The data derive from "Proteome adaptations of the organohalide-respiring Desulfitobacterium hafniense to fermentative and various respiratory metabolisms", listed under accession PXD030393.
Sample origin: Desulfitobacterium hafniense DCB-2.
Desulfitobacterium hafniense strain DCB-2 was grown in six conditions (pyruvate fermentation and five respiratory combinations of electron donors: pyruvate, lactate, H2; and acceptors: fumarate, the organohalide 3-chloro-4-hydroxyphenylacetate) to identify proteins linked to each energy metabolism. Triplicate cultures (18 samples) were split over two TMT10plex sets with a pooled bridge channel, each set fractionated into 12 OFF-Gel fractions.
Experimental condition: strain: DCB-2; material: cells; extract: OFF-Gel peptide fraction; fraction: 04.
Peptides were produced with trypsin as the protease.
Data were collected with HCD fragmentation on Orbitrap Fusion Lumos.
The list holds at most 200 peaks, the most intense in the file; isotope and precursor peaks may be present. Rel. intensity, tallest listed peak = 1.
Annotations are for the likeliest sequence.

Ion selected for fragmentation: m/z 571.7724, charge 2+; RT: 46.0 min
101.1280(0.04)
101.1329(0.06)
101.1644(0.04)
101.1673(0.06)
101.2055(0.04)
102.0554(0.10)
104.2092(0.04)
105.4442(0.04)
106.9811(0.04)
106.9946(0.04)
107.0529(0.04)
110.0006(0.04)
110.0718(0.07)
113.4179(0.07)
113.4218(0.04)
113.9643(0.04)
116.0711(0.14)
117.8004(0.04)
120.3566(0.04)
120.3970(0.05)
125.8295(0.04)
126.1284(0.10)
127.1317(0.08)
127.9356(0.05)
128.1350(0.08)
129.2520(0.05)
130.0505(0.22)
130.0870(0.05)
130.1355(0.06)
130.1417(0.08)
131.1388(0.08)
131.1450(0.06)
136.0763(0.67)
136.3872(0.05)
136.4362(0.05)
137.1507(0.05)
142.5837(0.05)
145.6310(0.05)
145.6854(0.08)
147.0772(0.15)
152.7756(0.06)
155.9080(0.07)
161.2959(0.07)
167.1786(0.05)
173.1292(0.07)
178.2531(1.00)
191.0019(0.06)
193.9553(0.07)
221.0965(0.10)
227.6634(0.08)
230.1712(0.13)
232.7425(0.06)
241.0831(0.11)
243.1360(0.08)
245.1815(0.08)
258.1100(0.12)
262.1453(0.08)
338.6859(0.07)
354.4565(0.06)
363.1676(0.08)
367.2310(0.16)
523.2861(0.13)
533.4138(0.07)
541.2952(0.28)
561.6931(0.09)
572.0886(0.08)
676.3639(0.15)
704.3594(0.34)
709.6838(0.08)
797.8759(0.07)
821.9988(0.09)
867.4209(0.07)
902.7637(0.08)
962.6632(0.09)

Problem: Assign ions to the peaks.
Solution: y_1 +Q (147.0772); b_1 +[TMT6plex]-H (367.2310); b_3 +SS (541.2952); b_4 +Y (704.3594); b_5 +Y (867.4209); y_2-H2O (258.1100); b_3-H2O (523.2861); a_4 (676.3639); imm E (102.0554); imm H (110.0718); imm Y (136.0763); intact tag (230.1712); tag reporter (126.1284); tag reporter (127.1317); tag reporter (128.1350); tag reporter (130.1355); tag reporter (130.1417); tag reporter (131.1388); tag reporter (131.1450)

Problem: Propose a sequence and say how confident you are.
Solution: [TMT6plex]-HSSYYEQ
Confidence in the match: strong

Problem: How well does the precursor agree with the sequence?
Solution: Calculated m/z 571.7694 implies an error of +5.2 ppm.